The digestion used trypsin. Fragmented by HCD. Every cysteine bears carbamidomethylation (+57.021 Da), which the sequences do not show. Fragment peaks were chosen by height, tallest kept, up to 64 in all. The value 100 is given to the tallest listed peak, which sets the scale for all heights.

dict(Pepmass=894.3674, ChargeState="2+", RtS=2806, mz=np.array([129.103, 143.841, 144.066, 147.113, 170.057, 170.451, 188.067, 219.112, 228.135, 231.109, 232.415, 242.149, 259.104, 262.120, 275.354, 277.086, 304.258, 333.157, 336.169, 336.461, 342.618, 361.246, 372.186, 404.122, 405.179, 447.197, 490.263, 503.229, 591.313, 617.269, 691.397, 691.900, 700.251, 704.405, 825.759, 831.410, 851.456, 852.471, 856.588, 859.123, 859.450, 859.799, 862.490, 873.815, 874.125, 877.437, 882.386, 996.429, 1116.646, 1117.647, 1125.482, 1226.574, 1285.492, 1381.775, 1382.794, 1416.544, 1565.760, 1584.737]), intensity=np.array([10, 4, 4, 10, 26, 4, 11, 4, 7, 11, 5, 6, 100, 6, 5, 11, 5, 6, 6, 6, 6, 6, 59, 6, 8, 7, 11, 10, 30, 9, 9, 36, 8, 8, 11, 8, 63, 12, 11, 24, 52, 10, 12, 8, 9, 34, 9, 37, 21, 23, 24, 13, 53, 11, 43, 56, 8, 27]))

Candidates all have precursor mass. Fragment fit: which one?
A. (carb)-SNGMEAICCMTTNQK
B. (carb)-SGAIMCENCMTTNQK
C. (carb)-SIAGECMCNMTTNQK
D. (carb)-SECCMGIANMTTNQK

Option B.

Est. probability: 99%
Peaks accounted for:
147.113 → y1
490.263 → y4
591.313 → y5
882.386 → y7
996.429 → y8
1125.482 → y9
1285.492 → y10
1416.544 → y11
188.067 → b2
259.104 → b3
372.186 → b4
503.229 → b5
129.103 → y1-H2O
700.251 → y11-NH3^2
170.057 → b2-H2O
231.109 → a3
242.149 → int GAI
404.122 → int CEN